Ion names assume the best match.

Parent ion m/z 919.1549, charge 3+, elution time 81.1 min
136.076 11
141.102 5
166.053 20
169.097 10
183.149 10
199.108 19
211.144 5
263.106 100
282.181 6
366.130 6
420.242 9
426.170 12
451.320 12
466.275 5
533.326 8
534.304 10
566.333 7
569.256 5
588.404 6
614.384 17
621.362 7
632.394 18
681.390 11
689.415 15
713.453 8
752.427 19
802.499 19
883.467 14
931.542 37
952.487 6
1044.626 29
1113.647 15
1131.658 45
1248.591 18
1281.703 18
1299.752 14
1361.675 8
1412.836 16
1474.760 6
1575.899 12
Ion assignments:
136.076 immonium Y
366.130 internal-SYD
451.320 y1
569.256 internal-PIEND
614.384 y2
681.390 b3
713.453 y3
752.427 b4
883.467 b5
952.487 b6-H2O
1248.591 b8
1281.703 y8
1361.675 b9
1474.760 b10
Best match: [+304.2071]-TFQAMSYDLLPIENDVYK[+304.2071] (99%)
Modified residues: a TMTpro tag on the N-terminus and a TMTpro tag on K18
Theoretical neutral mass: 2754.4436 Da
Backbone bonds with an ion: 9 of 17
From protein: Syntaxin-binding protein 1 (Stxbp1, O08599)
Peptide ends: one end was not made by the enzyme

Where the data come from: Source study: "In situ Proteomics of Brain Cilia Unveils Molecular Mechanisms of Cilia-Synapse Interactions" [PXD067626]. Organism of origin: Mus musculus. Recorded for this sample: extract: streptavidin-enriched biotinylated proteins; fraction: fraction 6. Proteins were digested with trypsin. Fragmentation by HCD.